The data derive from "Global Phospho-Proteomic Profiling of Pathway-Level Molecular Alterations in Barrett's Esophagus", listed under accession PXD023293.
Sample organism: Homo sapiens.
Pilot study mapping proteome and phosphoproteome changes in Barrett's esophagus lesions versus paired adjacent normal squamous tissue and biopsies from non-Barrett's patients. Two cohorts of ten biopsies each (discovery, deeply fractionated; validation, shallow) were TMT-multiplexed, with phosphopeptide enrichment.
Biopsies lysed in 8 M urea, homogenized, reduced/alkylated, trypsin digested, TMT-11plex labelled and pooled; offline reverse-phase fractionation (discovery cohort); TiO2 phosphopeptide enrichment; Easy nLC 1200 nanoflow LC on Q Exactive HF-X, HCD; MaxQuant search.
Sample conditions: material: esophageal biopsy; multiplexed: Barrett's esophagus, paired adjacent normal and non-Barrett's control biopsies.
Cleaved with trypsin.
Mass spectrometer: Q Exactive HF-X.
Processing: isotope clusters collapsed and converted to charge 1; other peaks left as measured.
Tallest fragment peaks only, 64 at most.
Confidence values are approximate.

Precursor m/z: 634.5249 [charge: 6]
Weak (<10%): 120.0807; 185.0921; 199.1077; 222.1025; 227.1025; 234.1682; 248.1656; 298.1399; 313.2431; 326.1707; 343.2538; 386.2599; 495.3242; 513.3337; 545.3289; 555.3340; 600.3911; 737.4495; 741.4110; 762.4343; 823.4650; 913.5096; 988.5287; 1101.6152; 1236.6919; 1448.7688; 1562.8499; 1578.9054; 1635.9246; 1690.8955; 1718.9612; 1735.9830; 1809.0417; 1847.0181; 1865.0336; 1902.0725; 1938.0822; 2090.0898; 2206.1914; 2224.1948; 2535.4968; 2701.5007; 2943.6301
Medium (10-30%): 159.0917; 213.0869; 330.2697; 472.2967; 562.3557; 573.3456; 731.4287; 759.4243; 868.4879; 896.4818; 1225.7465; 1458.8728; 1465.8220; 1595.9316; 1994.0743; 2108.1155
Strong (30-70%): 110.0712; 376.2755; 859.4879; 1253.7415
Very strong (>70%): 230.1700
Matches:
#1 [+229.1629]-IETWHK[+229.1629]PDLGTQENVHK[+229.1629]LEPEAWK[+229.1629] - almost certain, 99%
Modified residues: a TMT 6/10/11-plex tag on the N-terminus, a TMT 6/10/11-plex tag on K6, a TMT 6/10/11-plex tag on K17 and a TMT 6/10/11-plex tag on K24
Elemental formula: C163[13C]16H277N39[15N]4O47
Precursor error: +0.8 ppm
Share of listed intensity explained: 88%
Backbone bonds with an ion: 20 of 23
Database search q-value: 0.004
Taxon: Homo sapiens
Interpreted peaks: cleaved tag at 230.1700, b6 at 1253.7415, imm. H at 110.0712, y5 at 859.4879, y1 at 376.2755, a5 at 868.4879, imm. W at 159.0917, b4 at 759.4243, b3 at 573.3456, y2 at 562.3557, b8 at 1465.8220, y9 at 1595.9316, b14 at 2108.1155, a6 at 1225.7465, int PD at 213.0869, y8 at 1458.8728, b5 at 896.4818, b13 at 1994.0743, b2 at 472.2967, a4 at 731.4287, int HK[+229.1629]LE at 737.4495, b12 at 1865.0336, int HK[+229.1629] at 495.3242, b11-H2O at 1718.9612, y7 at 1101.6152, b4-H2O at 741.4110, int EP at 227.1025, y4 at 762.4343, b1 at 343.2538, b19 at 2943.6301, y2-NH3 at 545.3289, b10 at 1635.9246, y6 at 988.5287, int PEA at 298.1399, int PD-CO at 185.0921, int K[+229.1629]LE at 600.3911, int EP-CO at 199.1077, b14-H2O at 2090.0898, y11 at 1809.0417, y12 at 1938.0822, b9 at 1578.9054, y15-H2O at 2206.1914, b12-H2O at 1847.0181, int PDL at 326.1707, b17 at 2701.5007, b3-H2O at 555.3340, y15 at 2224.1948